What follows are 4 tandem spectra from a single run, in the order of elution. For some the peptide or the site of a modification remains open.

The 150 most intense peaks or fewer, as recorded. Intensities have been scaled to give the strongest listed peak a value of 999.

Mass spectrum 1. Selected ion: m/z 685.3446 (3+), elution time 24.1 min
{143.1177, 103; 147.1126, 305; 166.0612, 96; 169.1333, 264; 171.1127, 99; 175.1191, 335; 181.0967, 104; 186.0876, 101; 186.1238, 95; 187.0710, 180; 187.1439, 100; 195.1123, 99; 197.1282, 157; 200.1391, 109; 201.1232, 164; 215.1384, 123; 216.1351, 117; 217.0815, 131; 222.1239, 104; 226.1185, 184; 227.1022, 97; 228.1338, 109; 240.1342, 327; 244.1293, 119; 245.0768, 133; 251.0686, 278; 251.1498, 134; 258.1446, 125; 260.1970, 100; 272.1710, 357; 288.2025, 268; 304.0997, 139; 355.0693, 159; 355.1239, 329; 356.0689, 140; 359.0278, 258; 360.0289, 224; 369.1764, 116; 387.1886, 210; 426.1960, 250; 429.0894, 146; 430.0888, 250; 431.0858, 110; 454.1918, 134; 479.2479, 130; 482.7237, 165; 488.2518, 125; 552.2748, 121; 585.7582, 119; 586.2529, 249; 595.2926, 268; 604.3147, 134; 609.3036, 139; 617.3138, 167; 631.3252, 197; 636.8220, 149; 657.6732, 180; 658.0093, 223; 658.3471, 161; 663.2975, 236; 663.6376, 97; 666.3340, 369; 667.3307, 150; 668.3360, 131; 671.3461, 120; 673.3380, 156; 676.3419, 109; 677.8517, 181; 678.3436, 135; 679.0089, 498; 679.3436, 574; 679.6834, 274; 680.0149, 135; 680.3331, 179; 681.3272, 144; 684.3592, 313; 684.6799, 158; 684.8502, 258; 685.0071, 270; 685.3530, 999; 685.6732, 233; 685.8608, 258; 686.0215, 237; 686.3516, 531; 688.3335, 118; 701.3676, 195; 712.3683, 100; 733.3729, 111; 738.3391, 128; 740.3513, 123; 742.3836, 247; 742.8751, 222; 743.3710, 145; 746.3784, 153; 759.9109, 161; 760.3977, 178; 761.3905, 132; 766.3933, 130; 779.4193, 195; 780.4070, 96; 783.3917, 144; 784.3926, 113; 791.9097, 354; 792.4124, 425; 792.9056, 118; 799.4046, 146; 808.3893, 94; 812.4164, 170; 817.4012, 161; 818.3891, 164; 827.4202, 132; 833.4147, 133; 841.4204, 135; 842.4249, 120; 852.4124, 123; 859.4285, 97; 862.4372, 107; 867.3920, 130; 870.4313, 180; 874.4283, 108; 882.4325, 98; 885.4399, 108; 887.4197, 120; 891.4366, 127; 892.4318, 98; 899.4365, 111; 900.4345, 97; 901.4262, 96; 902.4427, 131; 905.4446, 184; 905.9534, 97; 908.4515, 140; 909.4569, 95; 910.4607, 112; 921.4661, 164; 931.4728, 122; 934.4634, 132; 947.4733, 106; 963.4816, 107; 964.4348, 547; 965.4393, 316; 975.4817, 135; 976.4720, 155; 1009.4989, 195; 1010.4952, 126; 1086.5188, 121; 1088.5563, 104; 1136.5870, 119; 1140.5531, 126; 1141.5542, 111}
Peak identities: 147.1126 y(1), 260.1970 y(2), 792.4124 y(7), 921.4661 y(8), 1136.5870 y(10), 604.3147 y(11)(2+), 677.8517 y(12)(2+), 742.3836 y(13)(2+), 791.9097 y(14)(2+), 934.4634 y(17)(2+), 186.0876 b(2), 733.3729 y(13)-18(2+), 759.9109 y(14)-64(2+), 783.3917 y(14)-17(2+), 355.1239 b(4)-17, 454.1918 b(5)-17, 552.2748 b(6)-18, 681.3272 b(7)-18, 899.4365 b(9)-18, 679.0089 precursor-18(3+), 685.0071 precursor(3+), 679.3436 precursor-18(3+) iso1, 679.6834 precursor-18(3+) iso2, 680.0149 precursor-18(3+) iso3, 900.4345 b(9)-18 iso1
Match: QGEGVVEFASKEDM[+15.9949]KAALK with an M+1 precursor
Estimated confidence: 0.50
Also possible: Q[+0.9840]GEGVVEFASKEDM[+15.9949]KAALK, probability 0.35
The extra dalton could be deamidation or an isotope peak.
Measured neutral mass: 2053.012 Da (M+1 peak)

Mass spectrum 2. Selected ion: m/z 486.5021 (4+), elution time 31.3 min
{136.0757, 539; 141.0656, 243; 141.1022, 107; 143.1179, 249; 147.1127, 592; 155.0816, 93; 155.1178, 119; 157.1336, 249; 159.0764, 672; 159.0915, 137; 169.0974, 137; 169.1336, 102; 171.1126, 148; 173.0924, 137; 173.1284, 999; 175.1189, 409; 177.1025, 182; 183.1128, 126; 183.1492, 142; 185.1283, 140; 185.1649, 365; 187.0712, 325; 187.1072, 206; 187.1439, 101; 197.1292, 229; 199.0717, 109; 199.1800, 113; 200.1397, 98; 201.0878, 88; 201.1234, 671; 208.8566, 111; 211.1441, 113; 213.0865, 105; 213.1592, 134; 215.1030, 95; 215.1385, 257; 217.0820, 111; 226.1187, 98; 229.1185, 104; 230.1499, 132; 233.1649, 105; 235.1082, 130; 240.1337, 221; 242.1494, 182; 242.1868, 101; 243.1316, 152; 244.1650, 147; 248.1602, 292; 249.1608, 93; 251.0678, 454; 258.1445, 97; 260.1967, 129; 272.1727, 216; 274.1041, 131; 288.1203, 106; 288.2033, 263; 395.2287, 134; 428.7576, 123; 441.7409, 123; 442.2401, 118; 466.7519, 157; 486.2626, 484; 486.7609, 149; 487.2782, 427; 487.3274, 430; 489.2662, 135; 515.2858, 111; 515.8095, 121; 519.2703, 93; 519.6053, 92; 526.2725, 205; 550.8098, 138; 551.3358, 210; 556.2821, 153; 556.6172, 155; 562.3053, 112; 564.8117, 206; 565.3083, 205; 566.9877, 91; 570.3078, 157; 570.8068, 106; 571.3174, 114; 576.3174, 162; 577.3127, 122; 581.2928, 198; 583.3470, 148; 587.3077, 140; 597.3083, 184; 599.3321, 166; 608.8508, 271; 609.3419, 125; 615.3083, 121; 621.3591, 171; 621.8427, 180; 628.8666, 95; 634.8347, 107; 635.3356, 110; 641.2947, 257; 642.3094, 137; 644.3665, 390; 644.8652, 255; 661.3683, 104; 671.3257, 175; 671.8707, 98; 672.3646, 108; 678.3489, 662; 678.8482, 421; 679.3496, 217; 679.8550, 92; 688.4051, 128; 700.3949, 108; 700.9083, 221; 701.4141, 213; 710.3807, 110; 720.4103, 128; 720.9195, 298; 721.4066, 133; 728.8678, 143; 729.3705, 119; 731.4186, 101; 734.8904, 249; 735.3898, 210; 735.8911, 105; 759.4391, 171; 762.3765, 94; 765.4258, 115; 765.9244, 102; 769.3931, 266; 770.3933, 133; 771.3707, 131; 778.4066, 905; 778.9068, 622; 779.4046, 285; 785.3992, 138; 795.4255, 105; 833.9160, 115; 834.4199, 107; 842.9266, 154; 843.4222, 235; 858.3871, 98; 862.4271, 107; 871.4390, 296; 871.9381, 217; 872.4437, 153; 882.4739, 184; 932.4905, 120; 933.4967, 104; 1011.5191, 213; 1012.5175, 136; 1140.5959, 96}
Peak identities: 147.1127 y(1), 248.1602 y(2), 395.2287 y(3), 526.2725 y(4), 641.2947 y(5), 769.3931 y(6), 882.4739 y(7), 441.7409 y(7)(2+), 1011.5191 y(8), 570.3078 y(9)(2+), 634.8347 y(10)(2+), 678.3489 y(11)(2+), 734.8904 y(12)(2+), 778.4066 y(13)(2+), 519.2703 y(13)(3+), 842.9266 y(14)(2+), 871.4390 y(15)(2+), 581.2928 y(15)(3+), 201.1234 b(2), 258.1445 b(3), 587.3077 b(6), 833.9160 y(14)-18(2+), 862.4271 y(15)-18(2+), 183.1128 b(2)-18, 240.1337 b(3)-18, 173.1284 a(2), 230.1499 a(3), 274.1041 int GES, 288.1203 int TGE, 249.1608 y(2) iso1, 442.2401 y(7)(2+) iso1, 519.6053 y(13)(3+) iso1, 570.8068 y(9)(2+) iso1, 635.3356 y(10)(2+) iso1, 678.8482 y(11)(2+) iso1, 679.3496 y(11)(2+) iso2, 679.8550 y(11)(2+) iso3, 735.3898 y(12)(2+) iso1, 735.8911 y(12)(2+) iso2, 770.3933 y(6) iso1, 778.9068 y(13)(2+) iso1, 779.4046 y(13)(2+) iso2, 834.4199 y(14)-18(2+) iso1, 843.4222 y(14)(2+) iso1, 871.9381 y(15)(2+) iso1, 872.4437 y(15)(2+) iso2, 1012.5175 y(8) iso1
Match: VTGESLSEKELKDMFTK with an M+1 precursor
Estimated confidence: 0.99
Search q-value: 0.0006; Measured neutral mass: 1941.979 Da (M+1 peak)

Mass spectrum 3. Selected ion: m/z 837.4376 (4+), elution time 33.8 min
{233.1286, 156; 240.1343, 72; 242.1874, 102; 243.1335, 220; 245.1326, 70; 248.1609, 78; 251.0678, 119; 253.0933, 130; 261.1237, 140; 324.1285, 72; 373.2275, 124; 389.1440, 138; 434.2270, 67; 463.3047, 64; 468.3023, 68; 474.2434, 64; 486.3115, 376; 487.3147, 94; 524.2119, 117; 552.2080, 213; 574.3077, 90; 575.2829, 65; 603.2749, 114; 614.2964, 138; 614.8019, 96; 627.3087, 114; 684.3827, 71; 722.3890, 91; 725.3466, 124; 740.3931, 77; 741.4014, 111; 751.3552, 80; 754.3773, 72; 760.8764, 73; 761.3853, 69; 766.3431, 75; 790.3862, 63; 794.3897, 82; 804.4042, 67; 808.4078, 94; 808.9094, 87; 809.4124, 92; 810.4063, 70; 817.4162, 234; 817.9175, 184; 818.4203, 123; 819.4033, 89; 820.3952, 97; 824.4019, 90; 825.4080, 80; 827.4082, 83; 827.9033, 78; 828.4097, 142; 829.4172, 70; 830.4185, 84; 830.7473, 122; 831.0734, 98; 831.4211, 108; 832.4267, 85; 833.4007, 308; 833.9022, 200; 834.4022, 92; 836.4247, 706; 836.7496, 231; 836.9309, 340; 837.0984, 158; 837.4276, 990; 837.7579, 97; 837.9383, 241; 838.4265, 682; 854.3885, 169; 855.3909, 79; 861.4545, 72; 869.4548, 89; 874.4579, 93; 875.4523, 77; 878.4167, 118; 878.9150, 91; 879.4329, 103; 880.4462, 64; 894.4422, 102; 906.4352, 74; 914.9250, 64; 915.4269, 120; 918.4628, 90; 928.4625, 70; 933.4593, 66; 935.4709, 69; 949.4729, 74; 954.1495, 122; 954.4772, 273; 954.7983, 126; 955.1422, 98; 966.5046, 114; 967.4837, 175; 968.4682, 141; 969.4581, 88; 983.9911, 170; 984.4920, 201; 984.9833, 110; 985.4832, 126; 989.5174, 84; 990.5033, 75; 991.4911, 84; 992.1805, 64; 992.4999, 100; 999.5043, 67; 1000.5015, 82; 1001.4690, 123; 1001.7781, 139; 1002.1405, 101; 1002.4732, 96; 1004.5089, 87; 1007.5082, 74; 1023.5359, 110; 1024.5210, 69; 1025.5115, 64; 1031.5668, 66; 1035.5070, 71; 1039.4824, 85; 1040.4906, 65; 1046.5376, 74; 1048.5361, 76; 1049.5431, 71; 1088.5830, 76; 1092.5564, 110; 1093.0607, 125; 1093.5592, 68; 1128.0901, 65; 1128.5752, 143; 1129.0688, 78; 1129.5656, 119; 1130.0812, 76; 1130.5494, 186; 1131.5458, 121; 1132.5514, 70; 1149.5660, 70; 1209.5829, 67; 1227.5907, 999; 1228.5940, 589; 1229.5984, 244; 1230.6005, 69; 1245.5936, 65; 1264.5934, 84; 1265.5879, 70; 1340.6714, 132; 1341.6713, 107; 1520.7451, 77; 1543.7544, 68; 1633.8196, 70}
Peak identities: 248.1609 y(2), 434.2270 y(4), 725.3466 y(6), 854.3885 y(7), 967.4837 y(8), 1130.5494 y(9), 1227.5907 y(10), 614.2964 y(10)(2+), 1340.6714 y(11), 935.4709 y(16)(2+), 983.9911 y(17)(2+), 954.1495 y(24)(3+), 245.1326 b(2), 373.2275 b(3), 486.3115 b(4), 989.5174 b(8), 1088.5830 b(9), 874.4579 b(22)(3+), 990.5033 b(25)(3+), 949.4729 y(8)-18, 1209.5829 y(10)-18, 468.3023 b(4)-18, 603.2749 int PYENV, 627.3087 int PGTDQK, 766.3431 int PYENVY, 487.3147 b(4) iso1, 614.8019 y(10)(2+) iso1, 855.3909 y(7) iso1, 954.4772 y(24)(3+) iso1, 984.4920 y(17)(2+) iso1, 1131.5458 y(9) iso1, 1132.5514 y(9) iso2, 1228.5940 y(10) iso1, 1229.5984 y(10) iso2, 1230.6005 y(10) iso3, 1341.6713 y(11) iso1
Match: MLKIPYENVYKPGTDQKLPYIEYQGETK with an M+1 precursor
Estimated confidence: 0.98
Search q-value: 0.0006; Measured neutral mass: 3345.721 Da (M+1 peak)

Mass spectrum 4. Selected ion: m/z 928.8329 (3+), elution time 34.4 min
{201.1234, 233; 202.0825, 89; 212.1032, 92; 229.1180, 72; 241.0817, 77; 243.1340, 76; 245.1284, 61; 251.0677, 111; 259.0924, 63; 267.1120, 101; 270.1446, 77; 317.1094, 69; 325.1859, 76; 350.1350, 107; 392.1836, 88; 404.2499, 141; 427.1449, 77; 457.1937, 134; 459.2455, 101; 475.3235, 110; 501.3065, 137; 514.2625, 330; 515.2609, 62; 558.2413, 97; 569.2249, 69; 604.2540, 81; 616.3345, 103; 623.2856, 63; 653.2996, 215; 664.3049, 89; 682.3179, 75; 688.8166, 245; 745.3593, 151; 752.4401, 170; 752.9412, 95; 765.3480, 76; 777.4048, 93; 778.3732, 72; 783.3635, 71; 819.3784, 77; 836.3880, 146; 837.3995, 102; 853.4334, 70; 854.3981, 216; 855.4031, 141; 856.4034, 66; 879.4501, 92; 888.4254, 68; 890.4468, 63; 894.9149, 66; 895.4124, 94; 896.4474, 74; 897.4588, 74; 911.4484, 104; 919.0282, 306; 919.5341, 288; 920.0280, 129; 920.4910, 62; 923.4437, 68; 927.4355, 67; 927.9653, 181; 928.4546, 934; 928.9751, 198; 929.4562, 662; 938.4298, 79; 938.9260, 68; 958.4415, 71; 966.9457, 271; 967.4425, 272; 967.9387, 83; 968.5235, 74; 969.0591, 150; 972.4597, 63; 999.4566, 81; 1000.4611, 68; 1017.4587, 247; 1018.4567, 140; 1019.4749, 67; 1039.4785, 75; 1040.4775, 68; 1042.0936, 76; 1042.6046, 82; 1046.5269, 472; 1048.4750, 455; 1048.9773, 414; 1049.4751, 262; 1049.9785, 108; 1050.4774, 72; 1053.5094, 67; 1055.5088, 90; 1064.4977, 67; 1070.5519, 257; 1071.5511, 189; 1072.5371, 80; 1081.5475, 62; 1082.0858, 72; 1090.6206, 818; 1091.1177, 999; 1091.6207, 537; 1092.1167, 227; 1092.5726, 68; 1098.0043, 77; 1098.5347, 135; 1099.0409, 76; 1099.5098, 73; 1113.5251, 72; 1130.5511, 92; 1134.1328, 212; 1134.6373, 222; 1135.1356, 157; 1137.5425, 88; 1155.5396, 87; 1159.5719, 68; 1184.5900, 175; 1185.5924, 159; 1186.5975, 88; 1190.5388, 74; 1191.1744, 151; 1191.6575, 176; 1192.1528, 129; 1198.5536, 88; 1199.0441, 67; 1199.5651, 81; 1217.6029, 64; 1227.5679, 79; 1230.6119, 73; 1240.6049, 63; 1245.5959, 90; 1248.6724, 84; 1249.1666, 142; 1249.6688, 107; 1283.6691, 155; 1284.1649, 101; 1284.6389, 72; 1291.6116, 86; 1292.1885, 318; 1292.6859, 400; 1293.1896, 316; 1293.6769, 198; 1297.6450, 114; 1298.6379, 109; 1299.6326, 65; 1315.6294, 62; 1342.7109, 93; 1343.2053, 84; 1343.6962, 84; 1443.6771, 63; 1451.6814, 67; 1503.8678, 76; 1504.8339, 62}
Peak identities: 475.3235 y(4), 1503.8678 y(13), 752.4401 y(13)(2+), 919.0282 y(16)(2+), 1042.0936 y(18)(2+), 1090.6206 y(19)(2+), 1134.1328 y(20)(2+), 1191.1744 y(21)(2+), 1248.6724 y(22)(2+), 1292.1885 y(23)(2+), 1342.7109 y(24)(2+), 201.1234 b(2), 604.2540 b(6), 1098.5347 b(20)(2+), 1283.6691 y(23)-17(2+), 270.1446 b(3)-18, 1017.4587 b(10)-17, 317.1094 int SDN, 752.9412 y(13)(2+) iso1, 919.5341 y(16)(2+) iso1, 920.0280 y(16)(2+) iso2, 1018.4567 b(10)-17 iso1, 1042.6046 y(18)(2+) iso1, 1091.1177 y(19)(2+) iso1, 1091.6207 y(19)(2+) iso2, 1092.1167 y(19)(2+) iso3, 1099.0409 b(20)(2+) iso1, 1134.6373 y(20)(2+) iso1, 1135.1356 y(20)(2+) iso2, 1249.1666 y(22)(2+) iso1, 1249.6688 y(22)(2+) iso2, 1284.1649 y(23)-17(2+) iso1, 1292.6859 y(23)(2+) iso1, 1293.1896 y(23)(2+) iso2, 1343.2053 y(24)(2+) iso1, 1343.6962 y(24)(2+) iso2
Match: VTSDNSPFVSFVPREPGEHLISIKK with an M+1 precursor
Estimated confidence: 0.90
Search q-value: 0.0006; Measured neutral mass: 2783.477 Da (M+1 peak)

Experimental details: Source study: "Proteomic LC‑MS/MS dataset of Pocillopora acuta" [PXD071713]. The analysed material came from Pocillopora acuta. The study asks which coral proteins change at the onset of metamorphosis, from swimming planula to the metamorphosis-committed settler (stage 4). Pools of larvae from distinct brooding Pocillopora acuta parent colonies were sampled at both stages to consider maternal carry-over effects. Experimental condition: material: whole larvae (pool of 10); time: planula larva. Enzymatic digestion was performed using trypsin. Measured on Q Exactive HF (HCD).